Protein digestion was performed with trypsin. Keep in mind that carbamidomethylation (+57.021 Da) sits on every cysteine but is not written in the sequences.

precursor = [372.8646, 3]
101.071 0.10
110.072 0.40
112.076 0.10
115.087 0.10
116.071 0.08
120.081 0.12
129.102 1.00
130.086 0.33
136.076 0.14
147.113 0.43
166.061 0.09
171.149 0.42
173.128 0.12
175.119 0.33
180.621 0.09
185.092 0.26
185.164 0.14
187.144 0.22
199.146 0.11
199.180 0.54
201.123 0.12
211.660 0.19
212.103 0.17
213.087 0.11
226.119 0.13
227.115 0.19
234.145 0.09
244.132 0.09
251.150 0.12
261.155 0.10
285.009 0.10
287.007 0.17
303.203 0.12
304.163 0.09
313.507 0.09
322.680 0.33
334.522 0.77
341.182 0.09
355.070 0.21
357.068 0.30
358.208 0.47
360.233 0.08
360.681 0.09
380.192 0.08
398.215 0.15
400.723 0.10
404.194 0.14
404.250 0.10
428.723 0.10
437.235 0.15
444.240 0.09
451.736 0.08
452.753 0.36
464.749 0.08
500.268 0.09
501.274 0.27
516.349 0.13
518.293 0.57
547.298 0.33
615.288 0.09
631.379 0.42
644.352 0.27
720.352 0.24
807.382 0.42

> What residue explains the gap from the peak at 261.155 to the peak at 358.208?
The separation is 97.053, consistent with proline (P) at residue mass 97.053.

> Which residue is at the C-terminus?
That is lysine (K).

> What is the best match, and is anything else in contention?
DPFRKDPNK
Estimated confidence: 0.99
Not ruled out: -

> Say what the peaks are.
  129.102 y1-H2O
  334.522 y8^3+
  358.208 y3
  147.113 y1
  452.753 y7^2+
  130.086 y1-NH3
  322.680 b5^2+
  547.298 int(FRKD)
  501.274 y8^2+
  644.352 b5
  185.092 a2
  120.081 imm(F)
  213.087 b2
  261.155 y2
  428.723 b7^2+
  244.132 y2-NH3
  444.240 y7-NH3^2+
  341.182 y3-NH3
  380.192 b6^2+